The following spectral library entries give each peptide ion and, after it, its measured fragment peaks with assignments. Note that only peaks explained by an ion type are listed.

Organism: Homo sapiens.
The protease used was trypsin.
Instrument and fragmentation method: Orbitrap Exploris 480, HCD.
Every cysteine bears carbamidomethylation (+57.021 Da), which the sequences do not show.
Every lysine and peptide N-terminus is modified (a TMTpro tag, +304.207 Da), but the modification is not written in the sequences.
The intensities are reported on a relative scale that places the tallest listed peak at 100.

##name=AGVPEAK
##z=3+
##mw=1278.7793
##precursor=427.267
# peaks
#1 298.14:2 [internal PEA]
#2 305.21:28 [intact tag]
#3 405.28:12 [a2]
#4 433.27:100 [b2]
#5 451.32:32 [y1]
#6 504.35:7 [a3]
#7 522.36:5 [y2]
#8 532.34:19 [b3]
#9 748.45:4 [y4]
P(correct): 85%

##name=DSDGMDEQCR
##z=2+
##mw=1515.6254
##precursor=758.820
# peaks
#1 112.09:9 [immonium R-17]
#2 158.09:13 [y1-17]
#3 175.12:38 [y1]
#4 245.08:7 [internal DE]
#5 260.09:2 [internal SDG]
#6 304.10:3 [internal DGM]
#7 305.21:5 [intact tag]
#8 318.12:19 [y2-17]
#9 335.15:8 [y2]
#10 373.14:3 [internal DEQ]
#11 419.12:3 [internal DGMD]
#12 420.24:15 [b1]
#13 445.20:3 [y3-18]
#14 446.18:8 [y3-17]
#15 463.21:31 [y3]
#16 574.24:7 [y4-18]
#17 592.25:82 [y4]
#18 622.30:15 [b3]
#19 679.32:13 [b4]
#20 690.25:4 [y5-17]
#21 707.28:6 [y5]
#22 782.37:7 [a5]
#23 792.35:2 [b5-18]
#24 810.36:8 [b5]
#25 838.32:2 [y6]
#26 878.31:5 [y7-17]
#27 895.34:100 [y7]
#28 925.39:23 [b6]
#29 993.34:2 [y8-17]
#30 1010.37:4 [y8]
#31 1026.44:2 [a7]
#32 1054.43:10 [b7]
#33 1079.39:3 [y9-18]
#34 1080.38:3 [y9-17]
#35 1097.40:51 [y9]
P(correct): 99%

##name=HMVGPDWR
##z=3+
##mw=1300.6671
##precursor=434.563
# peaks
#1 110.07:34 [immonium H]
#2 112.09:5 [immonium R-17]
#3 157.11:3 [y1-18]
#4 158.09:7 [y1-17]
#5 159.09:10 [immonium W]
#6 175.12:27 [y1]
#7 221.64:39 [b1^2]
#8 270.11:9 [internal GPD]
#9 287.14:4 [y4^2]
#10 287.16:4 [b2^2]
#11 305.21:28 [intact tag]
#12 344.17:9 [y2-17]
#13 361.20:88 [y2]
#14 414.28:36 [a1]
#15 442.27:100 [b1]
#16 476.23:4 [y3]
#17 545.32:4 [a2]
#18 556.25:2 [y4-17]
#19 573.28:4 [y4]
#20 573.31:10 [b2]
#21 613.27:5 [y5-17]
#22 630.30:21 [y5]
#23 672.38:2 [b3]
#24 729.37:12 [y6]
#25 860.41:4 [y7]
P(correct): 99%

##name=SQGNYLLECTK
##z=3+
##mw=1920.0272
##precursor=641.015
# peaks
#1 136.08:100 [immonium Y]
#2 267.68:4 [y2-18^2]
#3 305.21:37 [intact tag]
#4 392.25:16 [b1]
#5 451.32:76 [y1]
#6 520.31:12 [b2]
#7 552.37:29 [y2]
#8 577.33:12 [b3]
#9 663.38:5 [a4]
#10 691.37:76 [b4]
#11 712.40:24 [y3]
#12 823.43:4 [y4-18]
#13 826.44:19 [a5]
#14 841.44:13 [y4]
#15 854.43:60 [b5]
#16 939.52:4 [a6]
#17 954.52:6 [y5]
#18 967.52:20 [b6]
P(correct): 99%

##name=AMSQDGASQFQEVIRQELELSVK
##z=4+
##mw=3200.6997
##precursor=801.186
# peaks
#1 120.08:22 [immonium F]
#2 173.06:4 [internal DG]
#3 198.09:6 [internal SQ-18]
#4 201.12:4 [internal LS]
#5 215.14:7 [internal EL-28]
#6 216.10:17 [internal SQ]
#7 225.12:3 [internal EL-18]
#8 243.13:6 [internal EL]
#9 244.09:7 [internal QD]
#10 258.11:7 [internal QE]
#11 276.13:8 [internal QF]
#12 301.11:3 [internal QDG]
#13 305.21:11 [intact tag]
#14 331.12:8 [internal SQD]
#15 348.26:3 [a1]
#16 376.25:25 [b1]
#17 405.18:4 [internal FQE]
#18 414.21:5 [internal RQE]
#19 451.32:100 [y1]
#20 479.30:3 [a2]
#21 507.29:43 [b2]
#22 527.29:5 [internal IRQE]
#23 550.39:41 [y2]
#24 576.31:7 [b3-18]
#25 594.32:20 [b3]
#26 637.42:50 [y3]
#27 703.42:3 [y9^2]
#28 704.37:4 [b4-18]
#29 722.38:14 [b4]
#30 750.50:15 [y4]
#31 759.96:3 [y10^2]
#32 809.50:5 [y11^2]
#33 837.41:24 [b5]
#34 874.02:6 [y12^2]
#35 879.55:7 [y5]
#36 894.43:18 [b6]
#37 937.47:5 [a7]
#38 938.05:8 [y13^2]
#39 965.47:27 [b7]
#40 976.99:7 [b15^2]
#41 1011.58:7 [y14^2]
#42 1034.49:6 [b8-18]
#43 1041.02:4 [b16^2]
#44 1052.50:10 [b8]
#45 1075.61:3 [y15^2]
#46 1105.54:18 [b17^2]
#47 1162.09:6 [b18^2]
#48 1180.56:9 [b9]
#49 1218.10:3 [b19-17^2]
#50 1226.61:11 [b19^2]
#51 1327.63:4 [b10]
P(correct): 99%